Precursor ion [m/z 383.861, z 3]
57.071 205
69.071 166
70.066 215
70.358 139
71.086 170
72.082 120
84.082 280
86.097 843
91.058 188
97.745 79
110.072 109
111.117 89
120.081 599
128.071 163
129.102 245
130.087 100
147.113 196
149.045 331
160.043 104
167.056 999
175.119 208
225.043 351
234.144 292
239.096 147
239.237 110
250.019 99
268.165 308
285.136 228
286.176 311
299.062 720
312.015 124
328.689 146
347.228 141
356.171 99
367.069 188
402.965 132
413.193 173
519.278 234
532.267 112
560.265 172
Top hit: FHAGFAGDLSK (very high, 99%)
Modifications: none
Molecular formula: C53H76N14O15
Backbone bonds with an ion: 8 of 10
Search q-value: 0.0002
Residues whose order the peaks leave open: F1-H2, G7-D8
Peak annotations: 84.082 -> immonium K-NH3 | 86.097 -> immonium L/I | 110.072 -> immonium H | 120.081 -> immonium F | 129.102 -> y1-H2O | 130.087 -> y1-NH3 | 147.113 -> y1 | 234.144 -> y2 | 285.136 -> b2 | 347.228 -> y3 | 356.171 -> b3 | 413.193 -> b4 | 519.278 -> y5 | 532.267 -> a5 | 560.265 -> b5

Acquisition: The sample was taken from Flavobacterium johnsoniae. The sample: strain: CJ1827 (streptomycin-resistant derivative of ATCC 17061); material: cell lysate; medium: Casitone Yeast Extract (CYE); extract: anti-GFP co-immunoprecipitation after DSSO cross-linking. Digestion protease: trypsin. These spectra were measured on Q Exactive Plus. Processing: isotope clusters collapsed and converted to charge 1; other peaks left as measured.